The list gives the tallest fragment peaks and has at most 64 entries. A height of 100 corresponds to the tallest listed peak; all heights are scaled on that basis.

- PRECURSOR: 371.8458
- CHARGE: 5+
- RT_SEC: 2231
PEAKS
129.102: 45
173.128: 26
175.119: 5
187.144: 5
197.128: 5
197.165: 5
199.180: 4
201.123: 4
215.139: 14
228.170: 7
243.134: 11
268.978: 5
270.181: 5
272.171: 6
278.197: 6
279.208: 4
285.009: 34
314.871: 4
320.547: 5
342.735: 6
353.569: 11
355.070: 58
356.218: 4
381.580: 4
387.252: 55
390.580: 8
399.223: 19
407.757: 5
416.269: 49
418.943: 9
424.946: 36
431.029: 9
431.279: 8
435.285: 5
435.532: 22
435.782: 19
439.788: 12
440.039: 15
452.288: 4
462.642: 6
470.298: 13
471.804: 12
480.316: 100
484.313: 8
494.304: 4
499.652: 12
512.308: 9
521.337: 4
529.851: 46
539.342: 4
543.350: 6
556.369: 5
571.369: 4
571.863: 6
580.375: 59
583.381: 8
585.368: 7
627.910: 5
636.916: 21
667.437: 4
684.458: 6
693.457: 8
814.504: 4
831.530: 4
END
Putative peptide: VKLEILTVKFKKRPR
Confidence: 0.99
Protein: Beta-1,3-galactosyl-O-glycosyl-glycoprotein beta-1,6-N-acetylglucosaminyltransferase (GCNT1, Q02742) | Species: Homo sapiens | Observed mass: 1854.193 Da
Ions assigned: internal TV-CO at 173.128; y1 at 175.119; internal LT-CO at 187.144; internal LT-H2O at 197.128; internal TV at 201.123; internal LT at 215.139; b2 at 228.170; internal LE at 243.134; y2 at 272.171; y7³⁺ at 320.547; y5²⁺ at 342.735; y8³⁺ at 353.569; internal LEI at 356.218; y9³⁺ at 387.252; y6-NH3²⁺ at 407.757; y6²⁺ at 416.269; y10³⁺ at 424.946; b8-H2O²⁺ at 439.788; b4-H2O at 452.288; y11³⁺ at 462.642; b4 at 470.298; y7-NH3²⁺ at 471.804; y7²⁺ at 480.316; internal KLEI at 484.313; y8-NH3²⁺ at 521.337; y8²⁺ at 529.851; y4-NH3 at 539.342; y13³⁺ at 543.350; y4 at 556.369; y9-H2O²⁺ at 571.369; y9-NH3²⁺ at 571.863; y9²⁺ at 580.375; b5 at 583.381; y10-H2O²⁺ at 627.910; y10²⁺ at 636.916; y5-NH3 at 667.437; y5 at 684.458; y11²⁺ at 693.457; y6-NH3 at 814.504; y6 at 831.530

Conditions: Species of origin: Homo sapiens. Enzyme: trypsin. The peptide ions were fragmented by HCD.